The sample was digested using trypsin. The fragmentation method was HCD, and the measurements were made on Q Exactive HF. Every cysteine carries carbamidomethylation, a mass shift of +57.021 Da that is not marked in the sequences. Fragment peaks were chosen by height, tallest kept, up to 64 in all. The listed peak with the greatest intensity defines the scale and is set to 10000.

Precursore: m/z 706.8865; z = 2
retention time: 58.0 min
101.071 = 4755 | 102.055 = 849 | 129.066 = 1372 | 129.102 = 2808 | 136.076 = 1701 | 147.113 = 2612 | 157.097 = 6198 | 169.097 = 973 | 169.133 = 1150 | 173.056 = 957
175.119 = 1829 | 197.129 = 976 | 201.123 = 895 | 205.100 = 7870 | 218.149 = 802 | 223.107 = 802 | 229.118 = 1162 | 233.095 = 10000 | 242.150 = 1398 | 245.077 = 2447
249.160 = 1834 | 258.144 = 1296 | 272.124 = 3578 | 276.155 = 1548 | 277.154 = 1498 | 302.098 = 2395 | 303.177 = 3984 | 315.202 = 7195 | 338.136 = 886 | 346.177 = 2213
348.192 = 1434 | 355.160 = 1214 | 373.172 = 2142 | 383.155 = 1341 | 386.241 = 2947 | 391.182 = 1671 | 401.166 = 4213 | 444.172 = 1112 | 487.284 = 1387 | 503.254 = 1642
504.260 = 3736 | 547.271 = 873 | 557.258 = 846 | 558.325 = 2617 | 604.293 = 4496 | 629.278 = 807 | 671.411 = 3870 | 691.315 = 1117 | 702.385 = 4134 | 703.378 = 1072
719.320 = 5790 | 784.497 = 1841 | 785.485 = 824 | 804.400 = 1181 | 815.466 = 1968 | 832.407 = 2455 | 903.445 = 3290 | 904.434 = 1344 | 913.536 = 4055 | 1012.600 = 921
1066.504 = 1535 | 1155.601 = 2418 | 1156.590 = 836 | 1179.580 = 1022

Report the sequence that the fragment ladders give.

Precursor neutral mass is 1411.758 Da (m/z 706.8865, charge state 2+).

With water plus a proton (19.018) as the starting point, the y ladder from the C-terminus reads:
y1 147.113: +128.095 = K
y2 218.149: +71.036 = A
y3 315.202: +97.053 = P
y4 386.241: +71.039 = A
y5 487.284: +101.043 = T
y6 558.325: +71.041 = A
y7 671.411: +113.086 = L/I
y8 784.497: +113.086 = L/I
y9 913.536: +129.039 = E
y10 1012.600: +99.064 = V
MH+ exceeds the last y ion by 400.17, corresponding to an unassigned stretch

Beginning at a proton (1.007), read the b ions from the N-terminus:
b? 157.097: +156.090 = a gap that could be R, or G + V
b? 272.124: +115.027 = D
b? 401.166: +129.042 = E
b? 629.278: +228.112 = a gap that could be D + L/I, or E + V, or M + P

From these steps alone: <gap 156.090>DEVELLATAPAK. L is written for L/I.

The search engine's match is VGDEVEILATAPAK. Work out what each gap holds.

VG weighs 156.090, for the gap of 156.090.
Total: 1411.756 Da calculated, 1411.758 Da from the precursor.

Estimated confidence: very high, 99%
Interpreted peaks:
y1 147.113
y2 218.149
y3 315.202
y4 386.241
y5 487.284
y6 558.325
y7 671.411
y8 784.497
y9 913.536
y10 1012.600
b2 157.097
b3 272.124
b4 401.166
b6 629.278
y2-NH3 201.123
b4-H2O 383.155
a2 129.102
a4 373.172
internal GDE 302.098
imm E 102.055